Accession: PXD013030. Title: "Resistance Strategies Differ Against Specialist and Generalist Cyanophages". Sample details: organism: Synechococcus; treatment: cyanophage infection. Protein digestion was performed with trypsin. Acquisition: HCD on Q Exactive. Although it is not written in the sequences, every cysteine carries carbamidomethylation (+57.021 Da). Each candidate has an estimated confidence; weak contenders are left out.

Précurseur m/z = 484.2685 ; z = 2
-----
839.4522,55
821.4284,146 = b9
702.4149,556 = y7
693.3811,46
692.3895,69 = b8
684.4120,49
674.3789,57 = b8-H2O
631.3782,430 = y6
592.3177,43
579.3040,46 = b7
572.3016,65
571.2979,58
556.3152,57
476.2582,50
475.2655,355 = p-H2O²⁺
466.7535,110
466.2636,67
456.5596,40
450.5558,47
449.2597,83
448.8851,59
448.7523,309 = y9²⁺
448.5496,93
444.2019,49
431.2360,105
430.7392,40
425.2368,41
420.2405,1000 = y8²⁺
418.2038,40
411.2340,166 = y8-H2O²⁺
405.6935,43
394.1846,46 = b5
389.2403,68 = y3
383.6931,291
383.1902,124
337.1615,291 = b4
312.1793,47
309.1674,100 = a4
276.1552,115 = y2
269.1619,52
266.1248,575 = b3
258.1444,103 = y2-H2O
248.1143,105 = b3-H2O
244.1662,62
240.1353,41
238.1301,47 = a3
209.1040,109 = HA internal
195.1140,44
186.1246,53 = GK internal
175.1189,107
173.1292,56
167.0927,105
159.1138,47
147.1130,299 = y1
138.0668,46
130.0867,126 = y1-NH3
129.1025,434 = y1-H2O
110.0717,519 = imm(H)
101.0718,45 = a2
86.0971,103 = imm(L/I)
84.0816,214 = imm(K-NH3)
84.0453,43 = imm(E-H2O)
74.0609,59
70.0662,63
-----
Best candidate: AGHAGGKLEK - 99%
Mods: none | Monoisotopic mass: 966.5247 Da | Share of listed intensity explained: 73% | Cleavages seen: 8 of 9 | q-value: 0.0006 | Observed mass: 966.522 Da | Cleavage: one end was not made by the enzyme | Stretches of unproven order: G6-K7